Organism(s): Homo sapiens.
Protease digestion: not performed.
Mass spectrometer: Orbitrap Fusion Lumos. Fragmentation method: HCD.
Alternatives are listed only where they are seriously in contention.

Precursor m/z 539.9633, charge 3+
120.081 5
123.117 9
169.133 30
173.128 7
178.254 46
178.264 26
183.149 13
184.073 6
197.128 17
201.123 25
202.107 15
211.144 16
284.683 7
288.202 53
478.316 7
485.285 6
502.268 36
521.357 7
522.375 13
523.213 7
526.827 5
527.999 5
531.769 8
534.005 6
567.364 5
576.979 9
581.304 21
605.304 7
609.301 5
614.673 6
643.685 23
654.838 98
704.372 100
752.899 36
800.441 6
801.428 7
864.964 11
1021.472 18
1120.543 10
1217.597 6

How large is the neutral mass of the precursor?
With 1.00728 as the proton mass, (m/z − 1.00728) × 3 = 1616.868 Da.

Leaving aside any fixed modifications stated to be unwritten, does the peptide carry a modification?
The answer is no.

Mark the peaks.
120.081 imm. F | 169.133 internal PV-CO | 183.149 a2 | 197.128 internal PV | 211.144 b2 | 288.202 y2 | 502.268 y13+++ | 531.769 y9++ | 581.304 y10++ | 654.838 y11++ | 704.372 y6 | 752.899 y13++

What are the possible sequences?
LPVFVSRDPGFDLR
Certainty: almost certain, 99%